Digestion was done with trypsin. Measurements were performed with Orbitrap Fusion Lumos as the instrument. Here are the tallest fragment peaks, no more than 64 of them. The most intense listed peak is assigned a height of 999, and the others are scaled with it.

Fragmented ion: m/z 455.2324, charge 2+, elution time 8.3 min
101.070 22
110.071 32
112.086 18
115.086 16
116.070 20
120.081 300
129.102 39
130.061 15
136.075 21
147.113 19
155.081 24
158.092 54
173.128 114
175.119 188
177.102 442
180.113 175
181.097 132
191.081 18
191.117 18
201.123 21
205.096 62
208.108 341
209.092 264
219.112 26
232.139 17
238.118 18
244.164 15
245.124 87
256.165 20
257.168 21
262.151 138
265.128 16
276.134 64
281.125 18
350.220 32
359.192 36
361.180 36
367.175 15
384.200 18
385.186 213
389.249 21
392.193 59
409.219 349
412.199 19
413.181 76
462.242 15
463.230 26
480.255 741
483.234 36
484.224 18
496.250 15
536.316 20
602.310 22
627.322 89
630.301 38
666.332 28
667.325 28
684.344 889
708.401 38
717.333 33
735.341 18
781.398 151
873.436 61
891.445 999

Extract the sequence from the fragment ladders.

A precursor at m/z 455.2324 with charge 2+ means a neutral mass of 908.450 Da.

y ladder (C-terminus first), start = water + proton (19.018):
y1 175.119: +156.101 = R
y2 262.151: +87.032 = S
y3 409.219: +147.068 = F
y4 480.255: +71.036 = A
y5 627.322: +147.067 = F
y6 684.344: +57.022 = G
y7 781.398: +97.054 = P
Gap from the last y ion to MH+: 128.06 = Q

Spectrum assigned to QPGFAFSR (calc. 908.450 Da).

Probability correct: 0.99
Fragment annotation: 101.070 a1 | 112.086 immonium R-17 | 120.081 immonium F | 155.081 internal PG | 158.092 y1-17 | 175.119 y1 | 177.102 internal GF-28 | 191.117 internal FA-28 | 205.096 internal GF | 208.108 b2-18 | 209.092 b2-17 | 219.112 internal FA | 245.124 y2-17 | 262.151 y2 | 265.128 b3-18 | 276.134 internal GFA | 392.193 y3-17 | 409.219 y3 | 412.199 b4-18 | 413.181 b4-17 | 462.242 y4-18 | 463.230 y4-17 | 480.255 y4 | 483.234 b5-18 | 627.322 y5 | 630.301 b6-18 | 666.332 y6-18 | 667.325 y6-17 | 684.344 y6 | 717.333 b7-18 | 735.341 b7 | 781.398 y7